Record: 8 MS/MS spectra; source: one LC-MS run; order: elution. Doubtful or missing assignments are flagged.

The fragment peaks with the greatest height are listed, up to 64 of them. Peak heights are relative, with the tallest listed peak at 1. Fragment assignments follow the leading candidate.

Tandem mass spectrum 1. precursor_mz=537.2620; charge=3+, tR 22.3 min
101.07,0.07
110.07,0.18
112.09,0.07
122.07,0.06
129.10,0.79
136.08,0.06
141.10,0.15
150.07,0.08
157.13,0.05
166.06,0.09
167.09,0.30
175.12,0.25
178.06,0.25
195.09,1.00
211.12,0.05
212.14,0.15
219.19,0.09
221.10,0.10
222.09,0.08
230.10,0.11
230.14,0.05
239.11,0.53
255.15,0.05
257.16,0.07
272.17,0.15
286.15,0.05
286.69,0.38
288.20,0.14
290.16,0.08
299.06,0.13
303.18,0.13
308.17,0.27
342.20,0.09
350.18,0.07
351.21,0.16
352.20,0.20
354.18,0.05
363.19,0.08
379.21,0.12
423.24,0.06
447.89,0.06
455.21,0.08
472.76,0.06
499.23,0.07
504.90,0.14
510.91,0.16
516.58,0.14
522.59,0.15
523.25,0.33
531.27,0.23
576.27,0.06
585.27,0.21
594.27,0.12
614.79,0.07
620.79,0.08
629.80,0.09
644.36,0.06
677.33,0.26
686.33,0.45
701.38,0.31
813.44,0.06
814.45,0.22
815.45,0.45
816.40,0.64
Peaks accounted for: 101.07 [immonium Q], 110.07 [immonium H], 112.09 [immonium R-NH3], 136.08 [immonium Y], 175.12 [y1], 211.12 [a2], 221.10 [b2-H2O], 230.14 [y3++], 239.11 [b2], 286.15 [y2-NH3], 286.69 [y4++], 303.18 [y2], 342.20 [y5-H2O++], 351.21 [y5++], 352.20 [b3], 423.24 [b4], 455.21 [y7-H2O++], 585.27 [y9-H2O++], 594.27 [y9++], 620.79 [y10-H2O++], 629.80 [y10++], 677.33 [y11-H2O++], 686.33 [y11++]
Ranked matches:
  THLAPYSDELRQR and an aluminium ion in place of three protons (+23.958 Da), position not fixed by the fragments, probability 0.90
Protein: Apolipoprotein A-I (APOA1, P02647); Organism: Homo sapiens

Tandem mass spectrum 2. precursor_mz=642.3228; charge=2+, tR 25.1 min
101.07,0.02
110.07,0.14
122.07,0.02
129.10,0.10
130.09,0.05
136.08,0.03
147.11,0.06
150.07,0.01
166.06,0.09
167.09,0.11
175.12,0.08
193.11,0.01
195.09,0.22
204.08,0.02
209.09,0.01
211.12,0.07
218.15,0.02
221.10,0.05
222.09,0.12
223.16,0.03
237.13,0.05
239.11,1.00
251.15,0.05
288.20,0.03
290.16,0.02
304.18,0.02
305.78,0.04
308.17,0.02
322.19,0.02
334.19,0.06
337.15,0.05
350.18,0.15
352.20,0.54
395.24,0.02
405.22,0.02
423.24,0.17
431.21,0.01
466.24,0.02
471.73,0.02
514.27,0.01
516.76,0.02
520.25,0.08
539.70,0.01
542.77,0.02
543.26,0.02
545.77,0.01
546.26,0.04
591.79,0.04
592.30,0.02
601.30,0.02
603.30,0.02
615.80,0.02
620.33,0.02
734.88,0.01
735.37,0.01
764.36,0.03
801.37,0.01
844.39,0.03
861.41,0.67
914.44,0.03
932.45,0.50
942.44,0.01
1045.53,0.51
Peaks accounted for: 110.07 [immonium H], 136.08 [immonium Y], 175.12 [y1], 211.12 [a2], 221.10 [b2-H2O], 223.16 [int(HL-CO)], 239.11 [b2], 251.15 [int(HL)], 288.20 [y2], 322.19 [int(HLA)], 334.19 [b3-H2O], 352.20 [b3], 395.24 [a4], 405.22 [b4-H2O], 423.24 [b4], 431.21 [y7++], 514.27 [y4], 546.26 [b10-H2O++], 591.79 [y10++], 601.30 [y5], 764.36 [y6], 844.39 [y7-NH3], 861.41 [y7], 914.44 [y8-H2O], 932.45 [y8], 1045.53 [y9]
Ranked matches:
  THLAPYSD(-18.01)ELR, probability 0.55
  THLAPYSDE(-18.01)LR, probability 0.30
Protein: Apolipoprotein A-I (APOA1, P02647); Organism: Homo sapiens

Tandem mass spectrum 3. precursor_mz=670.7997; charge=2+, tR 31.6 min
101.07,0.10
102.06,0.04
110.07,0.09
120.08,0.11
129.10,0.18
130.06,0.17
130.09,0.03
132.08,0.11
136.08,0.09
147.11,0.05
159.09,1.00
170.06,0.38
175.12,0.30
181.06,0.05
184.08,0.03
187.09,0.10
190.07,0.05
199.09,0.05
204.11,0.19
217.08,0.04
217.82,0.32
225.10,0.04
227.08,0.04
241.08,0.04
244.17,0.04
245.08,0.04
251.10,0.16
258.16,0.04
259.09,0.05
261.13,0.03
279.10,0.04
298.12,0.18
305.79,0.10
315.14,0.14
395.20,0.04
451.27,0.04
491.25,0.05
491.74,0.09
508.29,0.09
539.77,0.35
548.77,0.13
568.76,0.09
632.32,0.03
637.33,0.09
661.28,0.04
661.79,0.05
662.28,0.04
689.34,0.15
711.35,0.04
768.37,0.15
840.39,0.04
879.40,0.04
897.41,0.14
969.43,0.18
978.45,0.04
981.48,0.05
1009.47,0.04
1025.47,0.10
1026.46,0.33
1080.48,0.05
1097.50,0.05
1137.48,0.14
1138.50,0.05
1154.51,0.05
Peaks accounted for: -
Ranked matches: not identified

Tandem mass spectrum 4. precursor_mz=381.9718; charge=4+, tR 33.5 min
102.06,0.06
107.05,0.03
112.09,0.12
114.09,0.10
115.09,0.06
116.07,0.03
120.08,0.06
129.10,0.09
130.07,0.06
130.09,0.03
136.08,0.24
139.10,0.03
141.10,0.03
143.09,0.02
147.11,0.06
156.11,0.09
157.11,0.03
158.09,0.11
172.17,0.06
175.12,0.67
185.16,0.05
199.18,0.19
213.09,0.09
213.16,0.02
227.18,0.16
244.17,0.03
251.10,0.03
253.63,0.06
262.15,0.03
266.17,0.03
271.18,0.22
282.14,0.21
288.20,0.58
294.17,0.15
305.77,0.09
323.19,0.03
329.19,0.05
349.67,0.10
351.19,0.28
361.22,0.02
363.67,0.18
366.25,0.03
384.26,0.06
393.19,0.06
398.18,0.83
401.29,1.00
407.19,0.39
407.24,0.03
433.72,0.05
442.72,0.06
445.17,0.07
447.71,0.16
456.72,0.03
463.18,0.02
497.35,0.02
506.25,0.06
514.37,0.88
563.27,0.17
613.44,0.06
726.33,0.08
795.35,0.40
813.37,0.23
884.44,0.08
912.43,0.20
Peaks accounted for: 112.09 [immonium R-NH3], 136.08 [immonium Y], 157.11 [y1-H2O], 158.09 [y1-NH3], 175.12 [y1], 185.16 [int(VL-CO)], 199.18 [int(LL-CO)], 213.09 [int(PD)], 213.16 [int(VL)], 227.18 [int(LL)], 251.10 [int(YS)], 271.18 [y2-NH3], 282.14 [b4++], 288.20 [y2], 323.19 [a2], 351.19 [b2], 363.67 [b5++], 384.26 [y3-NH3], 398.18 [b6-H2O++], 401.29 [y3], 407.19 [b6++], 447.71 [b7-H2O++], 456.72 [b7++], 463.18 [int(PDYS)], 497.35 [y4-NH3], 506.25 [b8++], 514.37 [y4], 563.27 [b4], 613.44 [y5], 726.33 [b5], 795.35 [b6-H2O], 813.37 [b6], 884.44 [a7], 912.43 [b7]
Ranked matches:
  (+57.02)-RHPDYSVVLLLR, probability 0.40
  RH(+57.02)PDYSVVLLLR, probability 0.30
  RHPD(+57.02)YSVVLLLR, probability 0.05

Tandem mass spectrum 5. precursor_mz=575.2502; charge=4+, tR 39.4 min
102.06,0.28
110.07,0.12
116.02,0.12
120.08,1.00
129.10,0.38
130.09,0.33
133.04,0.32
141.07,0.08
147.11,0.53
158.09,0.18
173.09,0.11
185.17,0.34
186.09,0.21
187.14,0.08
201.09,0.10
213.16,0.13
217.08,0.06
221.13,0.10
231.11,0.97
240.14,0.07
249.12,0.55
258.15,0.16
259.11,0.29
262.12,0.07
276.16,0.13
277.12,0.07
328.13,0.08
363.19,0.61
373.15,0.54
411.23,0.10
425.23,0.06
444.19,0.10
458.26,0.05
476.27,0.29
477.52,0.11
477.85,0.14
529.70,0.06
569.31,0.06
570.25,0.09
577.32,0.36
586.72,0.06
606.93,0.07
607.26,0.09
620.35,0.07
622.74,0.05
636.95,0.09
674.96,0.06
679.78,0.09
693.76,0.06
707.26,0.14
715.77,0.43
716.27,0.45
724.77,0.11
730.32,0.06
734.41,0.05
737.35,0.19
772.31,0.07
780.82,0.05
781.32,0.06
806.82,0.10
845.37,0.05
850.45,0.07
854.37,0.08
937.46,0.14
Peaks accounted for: 102.06 [a1], 110.07 [immonium H], 120.08 [immonium F], 129.10 [y1-H2O], 130.09 [y1-NH3], 133.04 [immonium C(cam)], 147.11 [y1], 173.09 [y3-H2O++], 201.09 [int(AE)], 217.08 [int(SE)], 249.12 [a2], 258.15 [y2-H2O], 259.11 [b2-H2O], 262.12 [int(FN)], 276.16 [y2], 277.12 [b2], 363.19 [y3], 373.15 [b3-H2O], 444.19 [b4-H2O], 458.26 [y4-H2O], 476.27 [y4], 577.32 [y5], 715.77 [b12-H2O++], 716.27 [b12-NH3++], 724.77 [b12++], 730.32 [y12++], 737.35 [y6], 772.31 [b13-H2O++], 781.32 [b13++], 845.37 [y14-H2O++], 854.37 [y14++]
Ranked matches:
  EFNAETFTFHADIC(+57.02)TLSEK with a potassium ion in place of a proton (+37.956 Da) (unlocalised), probability 0.90
Protein: Albumin (ALB, P02768); Organism: Homo sapiens

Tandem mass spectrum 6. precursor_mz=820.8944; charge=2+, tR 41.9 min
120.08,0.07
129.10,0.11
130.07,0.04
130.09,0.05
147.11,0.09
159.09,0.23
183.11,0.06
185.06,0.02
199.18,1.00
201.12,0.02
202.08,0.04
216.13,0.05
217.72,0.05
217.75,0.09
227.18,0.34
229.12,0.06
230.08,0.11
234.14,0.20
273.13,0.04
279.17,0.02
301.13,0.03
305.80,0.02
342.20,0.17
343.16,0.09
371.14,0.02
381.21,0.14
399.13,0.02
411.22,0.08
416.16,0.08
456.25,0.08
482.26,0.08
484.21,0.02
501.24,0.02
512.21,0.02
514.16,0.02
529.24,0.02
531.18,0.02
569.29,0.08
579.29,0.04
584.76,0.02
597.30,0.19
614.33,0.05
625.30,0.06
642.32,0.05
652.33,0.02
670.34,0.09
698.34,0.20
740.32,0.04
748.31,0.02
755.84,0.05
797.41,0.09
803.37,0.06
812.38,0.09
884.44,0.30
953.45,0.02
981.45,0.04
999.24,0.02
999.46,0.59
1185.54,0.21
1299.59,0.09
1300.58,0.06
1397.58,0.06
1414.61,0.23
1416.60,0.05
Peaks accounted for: 120.08 [immonium F], 129.10 [y1-H2O], 130.09 [y1-NH3], 147.11 [y1], 159.09 [immonium W], 199.18 [a2], 201.12 [int(LD-CO)], 202.08 [int(DN-CO)], 216.13 [y2-H2O], 227.18 [b2], 229.12 [int(LD)], 230.08 [int(DN)], 234.14 [y2], 273.13 [int(NW-CO)], 301.13 [int(NW)], 342.20 [b3], 343.16 [int(LDN)], 381.21 [y3], 416.16 [int(DNW)], 456.25 [b4], 482.26 [y4], 529.24 [int(LDNW)], 531.18 [int(DNWD)], 569.29 [y5], 584.76 [y10-NH3++], 614.33 [a5], 625.30 [b5-NH3], 642.32 [b5], 698.34 [y6], 740.32 [b6-NH3], 755.84 [y13-NH3++], 797.41 [y7], 812.38 [p-NH3++], 884.44 [y8], 981.45 [y9-H2O], 999.46 [y9], 1185.54 [y10], 1299.59 [y11], 1397.58 [y12-NH3], 1414.61 [y12]
Ranked matches:
  LLDNWDSVT(+27.99)STFSK, probability 0.35
  LLDNWDSVTS(+27.99)TFSK, probability 0.30
  LLDNWDS(+27.99)VTSTFSK, probability 0.20
Protein: Apolipoprotein A-I (APOA1, P02647); Organism: Homo sapiens

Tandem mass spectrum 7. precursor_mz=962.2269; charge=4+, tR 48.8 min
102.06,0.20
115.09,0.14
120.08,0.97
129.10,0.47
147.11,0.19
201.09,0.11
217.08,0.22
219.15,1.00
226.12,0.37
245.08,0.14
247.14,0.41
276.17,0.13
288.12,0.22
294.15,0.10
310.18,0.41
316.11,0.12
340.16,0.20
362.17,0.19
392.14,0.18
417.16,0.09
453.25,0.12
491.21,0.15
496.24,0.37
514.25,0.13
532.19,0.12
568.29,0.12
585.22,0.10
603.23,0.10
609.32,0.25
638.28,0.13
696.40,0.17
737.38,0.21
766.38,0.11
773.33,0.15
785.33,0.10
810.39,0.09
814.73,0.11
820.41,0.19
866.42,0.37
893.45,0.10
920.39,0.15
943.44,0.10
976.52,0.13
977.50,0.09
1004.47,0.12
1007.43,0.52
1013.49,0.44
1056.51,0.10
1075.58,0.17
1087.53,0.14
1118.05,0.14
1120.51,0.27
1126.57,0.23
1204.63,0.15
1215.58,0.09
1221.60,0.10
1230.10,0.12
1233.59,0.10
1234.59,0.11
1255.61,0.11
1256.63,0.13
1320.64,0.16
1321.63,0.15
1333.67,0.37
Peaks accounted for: 102.06 [immonium E], 120.08 [immonium F], 129.10 [y1-H2O], 147.11 [y1], 217.08 [int(DE-CO)], 219.15 [a2], 226.12 [int(PQ)], 245.08 [int(DE)], 247.14 [b2], 276.17 [int(FK)], 310.18 [y2], 340.16 [int(PQN)], 362.17 [b3], 392.14 [int(FDE)], 491.21 [b4], 496.24 [y4], 609.32 [y5], 638.28 [b5], 737.38 [y6], 766.38 [b6], 866.42 [y7], 893.45 [b15++], 976.52 [b8], 1013.49 [y8], 1075.58 [b9], 1087.53 [y16++], 1126.57 [y9], 1204.63 [b10], 1255.61 [y10], 1321.63 [y20++], 1333.67 [b11]
Ranked matches:
  VFDEFKPLVEEPQNLIK(+162.05)QNC(+57.02)ELFEQLGEYK, probability 0.80

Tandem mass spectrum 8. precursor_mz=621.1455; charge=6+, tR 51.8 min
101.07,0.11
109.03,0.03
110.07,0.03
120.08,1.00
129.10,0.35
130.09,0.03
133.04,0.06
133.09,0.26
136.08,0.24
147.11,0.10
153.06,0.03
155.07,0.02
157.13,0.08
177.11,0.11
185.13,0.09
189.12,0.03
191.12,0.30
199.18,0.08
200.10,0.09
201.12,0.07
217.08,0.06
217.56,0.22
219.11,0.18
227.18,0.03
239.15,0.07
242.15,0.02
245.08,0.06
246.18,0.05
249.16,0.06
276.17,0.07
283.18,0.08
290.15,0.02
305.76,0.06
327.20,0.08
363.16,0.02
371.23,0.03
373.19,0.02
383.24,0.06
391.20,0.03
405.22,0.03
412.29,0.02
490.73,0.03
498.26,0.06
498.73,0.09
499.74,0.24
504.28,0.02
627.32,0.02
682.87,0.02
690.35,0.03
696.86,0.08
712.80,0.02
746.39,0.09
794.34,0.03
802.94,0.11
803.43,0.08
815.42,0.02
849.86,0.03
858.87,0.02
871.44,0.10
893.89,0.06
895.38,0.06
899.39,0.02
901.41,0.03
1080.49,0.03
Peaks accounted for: 101.07 [immonium Q], 110.07 [immonium H], 120.08 [immonium F], 129.10 [y1-H2O], 130.09 [y1-NH3], 133.04 [immonium C(cam)], 136.08 [immonium Y], 147.11 [y1], 246.18 [y2], 276.17 [b2], 290.15 [int(AFA)], 363.16 [int(AQY)], 373.19 [b3-H2O], 383.24 [y3], 391.20 [b3], 412.29 [int(KALV)], 498.26 [y4], 504.28 [b4], 690.35 [b6], 696.86 [b12++], 746.39 [b13++], 794.34 [y12++], 802.94 [b14++], 849.86 [y13-NH3++], 893.89 [y14++], 895.38 [y7], 1080.49 [b9]
Ranked matches:
  FKDLGEENFKALVLIAFAQYLQQC(+57.02)PFEDHVK with an aluminium ion in place of three protons (+23.958 Da); the site is not settled, probability 0.90
Protein: Albumin (ALB, P02768); Organism: Homo sapiens

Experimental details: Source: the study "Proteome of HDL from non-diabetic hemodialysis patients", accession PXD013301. The sample was taken from Homo sapiens. The study characterises the protein composition of HDL particles isolated from plasma of non-diabetic hemodialysis patients and compares it with HDL from healthy potential kidney donors. Label-free quantification identifies HDL proteins that are more or less abundant in hemodialysis patients. Recorded for this sample: material: HDL from plasma; clinical group: healthy control (potential kidney donor). Enzyme used for proteolysis: trypsin. Which instrument? Q Exactive.